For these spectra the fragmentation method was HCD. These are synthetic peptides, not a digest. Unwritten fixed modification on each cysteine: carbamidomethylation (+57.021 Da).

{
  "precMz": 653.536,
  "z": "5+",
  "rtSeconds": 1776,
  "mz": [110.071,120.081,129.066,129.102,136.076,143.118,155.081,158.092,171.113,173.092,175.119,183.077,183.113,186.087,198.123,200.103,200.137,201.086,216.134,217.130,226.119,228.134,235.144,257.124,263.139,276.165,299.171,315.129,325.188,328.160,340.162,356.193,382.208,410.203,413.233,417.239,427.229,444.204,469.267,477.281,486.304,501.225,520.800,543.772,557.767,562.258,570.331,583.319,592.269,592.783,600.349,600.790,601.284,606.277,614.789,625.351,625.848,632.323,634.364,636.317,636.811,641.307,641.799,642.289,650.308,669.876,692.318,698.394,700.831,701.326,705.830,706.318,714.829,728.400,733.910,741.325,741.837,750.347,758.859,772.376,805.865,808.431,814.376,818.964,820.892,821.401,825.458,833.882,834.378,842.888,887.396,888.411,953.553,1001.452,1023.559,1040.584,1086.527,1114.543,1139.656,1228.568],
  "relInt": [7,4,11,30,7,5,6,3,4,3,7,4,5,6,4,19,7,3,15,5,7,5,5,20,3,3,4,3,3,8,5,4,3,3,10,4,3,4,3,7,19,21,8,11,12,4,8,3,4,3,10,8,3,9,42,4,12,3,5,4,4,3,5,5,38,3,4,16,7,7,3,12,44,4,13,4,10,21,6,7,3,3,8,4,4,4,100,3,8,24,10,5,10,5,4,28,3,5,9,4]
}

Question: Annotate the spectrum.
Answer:
mz,ion
175.119,y_1 +R
276.165,y_2 +T
486.304,y_4 +PI
600.349,y_5 +N
728.400,y_6 +Q
825.458,y_7 +P
413.233,y_7(2+)
953.553,y_8 +K
477.281,y_8(2+)
1040.584,y_9 +S
520.800,y_9(2+)
1139.656,y_10 +V
570.331,y_10(2+)
634.364,y_11(2+) +Q
669.876,y_12(2+) +A
698.394,y_13(2+) +G
733.910,y_14(2+) +A
818.964,y_16(2+) +GL
263.139,b_2 +VY
772.376,b_6
887.396,b_7 +D
444.204,b_7(2+)
1001.452,b_8 +N
501.225,b_8(2+)
557.767,b_9(2+) +L
1228.568,b_10 +N
614.789,b_10(2+)
650.308,b_11(2+) +A
714.829,b_12(2+) +E
750.347,b_13(2+) +A
814.376,b_14(2+) +Q
842.888,b_15(2+) +G
562.258,b_15(3+)
158.092,y_1-17
583.319,y_5-17
356.193,y_6-17(2+)
808.431,y_7-17
1023.559,y_9-17
625.351,y_11-18(2+)
625.848,y_11-17(2+)
606.277,b_10-17(2+)
641.307,b_11-18(2+)
641.799,b_11-17(2+)
705.830,b_12-18(2+)
706.318,b_12-17(2+)
741.837,b_13-17(2+)
805.865,b_14-17(2+)
833.882,b_15-18(2+)
834.378,b_15-17(2+)
235.144,a_2
129.066,int. AG
143.118,int. GL-28
171.113,int. GL
173.092,int. AE-28
183.077,int. AE-18
186.087,int. NA
198.123,int. PQ-28
200.103,int. AQ
201.086,int. AE
216.134,int. SK
226.119,int. PQ
228.134,int. NL
257.124,int. AQG
299.171,int. LNA
315.129,int. NAE
325.188,int. NPI
328.160,int. AGAQ
340.162,int. PQN
110.071,imm. H
136.076,imm. Y

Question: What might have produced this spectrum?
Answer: VYERSHDNLNAEAQGLAGAQVSKPQNPITR [99%]

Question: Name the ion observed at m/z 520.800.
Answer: The annotation at m/z 520.800 is y_9(2+), which stands for the last 9 residues (SKPQNPITR), charge 2+.

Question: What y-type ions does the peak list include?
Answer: y1, y2, y4, y5, y6, y7, y8, y9, y10, y11, y12, y13, y14 and y16.

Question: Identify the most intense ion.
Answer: You are looking at y_7 at m/z 825.458, which corresponds to the last 7 residues (PQNPITR), charge 1+.